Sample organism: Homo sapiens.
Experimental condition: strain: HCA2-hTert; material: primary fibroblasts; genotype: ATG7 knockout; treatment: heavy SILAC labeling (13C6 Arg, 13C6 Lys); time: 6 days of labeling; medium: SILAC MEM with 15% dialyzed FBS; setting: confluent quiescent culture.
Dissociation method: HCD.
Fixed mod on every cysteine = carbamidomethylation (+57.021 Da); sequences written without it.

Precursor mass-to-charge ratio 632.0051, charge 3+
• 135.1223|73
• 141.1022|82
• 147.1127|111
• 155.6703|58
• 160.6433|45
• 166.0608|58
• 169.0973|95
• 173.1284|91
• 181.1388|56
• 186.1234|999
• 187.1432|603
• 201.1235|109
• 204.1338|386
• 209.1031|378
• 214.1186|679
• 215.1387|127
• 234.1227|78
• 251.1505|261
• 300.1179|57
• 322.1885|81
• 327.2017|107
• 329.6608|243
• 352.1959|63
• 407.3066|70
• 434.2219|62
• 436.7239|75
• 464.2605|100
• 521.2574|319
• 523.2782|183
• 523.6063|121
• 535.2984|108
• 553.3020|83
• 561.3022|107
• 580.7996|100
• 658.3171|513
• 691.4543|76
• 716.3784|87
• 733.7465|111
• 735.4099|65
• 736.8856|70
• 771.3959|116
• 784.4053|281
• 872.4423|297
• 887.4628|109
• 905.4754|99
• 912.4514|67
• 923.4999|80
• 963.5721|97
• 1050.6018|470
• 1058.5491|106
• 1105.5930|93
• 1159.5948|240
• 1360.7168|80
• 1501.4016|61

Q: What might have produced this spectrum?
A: NVIHATVTSVTLHSTEGK - almost certain

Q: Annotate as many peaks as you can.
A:
147.1127,y(1) +K
204.1338,y(2) +G
434.2219,y(4) +TE
521.2574,y(5) +S
658.3171,y(6) +H
329.6608,y(6)²⁺
771.3959,y(7) +L
872.4423,y(8) +T
436.7239,y(8)²⁺
1058.5491,y(10) +SV
1159.5948,y(11) +T
784.4053,y(15)²⁺
214.1186,b(2) +NV
327.2017,b(3) +I
464.2605,b(4) +H
535.2984,b(5) +A
735.4099,b(7) +TV
923.4999,b(9) +TS
209.1031,y(4)-NH3²⁺
905.4754,b(9)-H2O
1105.5930,b(11)-H2O
553.3020,b(11)-H2O²⁺
186.1234,a(2)
173.1284,TV-CO internal
187.1432,TL-CO internal
201.1235,TV internal
215.1387,TL internal
251.1505,IH internal
322.1885,IHA internal
352.1959,TLH internal

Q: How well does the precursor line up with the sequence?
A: Expected m/z 632.0058; deviation -1.1 ppm.